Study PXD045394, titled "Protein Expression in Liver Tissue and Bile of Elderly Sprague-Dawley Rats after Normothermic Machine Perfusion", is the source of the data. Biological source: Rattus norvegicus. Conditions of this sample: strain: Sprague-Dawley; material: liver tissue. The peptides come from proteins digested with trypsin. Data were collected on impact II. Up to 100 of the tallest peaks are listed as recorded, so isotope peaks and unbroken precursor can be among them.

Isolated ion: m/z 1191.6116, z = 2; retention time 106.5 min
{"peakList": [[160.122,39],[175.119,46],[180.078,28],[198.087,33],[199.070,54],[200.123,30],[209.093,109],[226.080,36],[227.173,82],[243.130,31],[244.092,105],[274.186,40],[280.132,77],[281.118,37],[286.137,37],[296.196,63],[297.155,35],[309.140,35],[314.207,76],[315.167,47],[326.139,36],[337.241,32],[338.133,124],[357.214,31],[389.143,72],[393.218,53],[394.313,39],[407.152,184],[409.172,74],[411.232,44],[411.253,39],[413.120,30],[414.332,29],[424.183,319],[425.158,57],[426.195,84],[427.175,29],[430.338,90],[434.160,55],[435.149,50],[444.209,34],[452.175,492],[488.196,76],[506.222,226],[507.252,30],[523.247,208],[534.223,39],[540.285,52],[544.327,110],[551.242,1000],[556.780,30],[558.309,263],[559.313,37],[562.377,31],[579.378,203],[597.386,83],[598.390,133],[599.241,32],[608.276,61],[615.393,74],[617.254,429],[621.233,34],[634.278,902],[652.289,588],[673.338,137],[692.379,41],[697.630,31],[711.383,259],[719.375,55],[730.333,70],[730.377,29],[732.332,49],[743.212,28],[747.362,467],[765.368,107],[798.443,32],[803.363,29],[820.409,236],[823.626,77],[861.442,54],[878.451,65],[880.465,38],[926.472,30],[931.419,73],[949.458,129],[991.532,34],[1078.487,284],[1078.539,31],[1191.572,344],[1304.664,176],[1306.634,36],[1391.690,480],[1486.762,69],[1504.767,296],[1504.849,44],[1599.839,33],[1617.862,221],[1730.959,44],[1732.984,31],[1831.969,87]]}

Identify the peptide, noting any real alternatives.
[Gln->pyro-Glu]-QPENVTLLLSLLEEFDFHVR - 0.99

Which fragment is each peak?
b5 551.24 | b6-18 634.28 | b6 652.29 | b4 452.18 | y11 1391.69 | b7-18 747.36 | a4 424.18 | y12 1504.77 | y8 1078.49 | y4 558.31 | y6 820.41 | y13 1617.86 | a5 523.25 | y10 1304.66 | y5 673.34 | y7 949.46 | b3 338.13 | b2 209.09 | b7 765.37 | int(EN) 244.09 | y15 1831.97 | int(LL) 227.17 | int(VTL) 314.21 | y7-18 931.42 | y12-18 1486.76 | b8 878.45 | int(VTL-18) 296.20 | b4-18 434.16 | b8-17 861.44 | b4-17 435.15 | int(NVT) 315.17 | y1 175.12 | y14 1730.96 | y2 274.19 | y3 411.25 | b5-17 534.22 | y4 13C 559.31 | int(EN-18) 226.08 | int(NVT-18) 297.16 | b9 991.53 | int(ENVT) 444.21 | y13-18 1599.84 | y6-17 803.36

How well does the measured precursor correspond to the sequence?
Computed m/z 1191.6206, giving -7.6 ppm error.

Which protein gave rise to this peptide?
General vesicular transport factor p115 (Uso1, P41542), residues 120 to 139.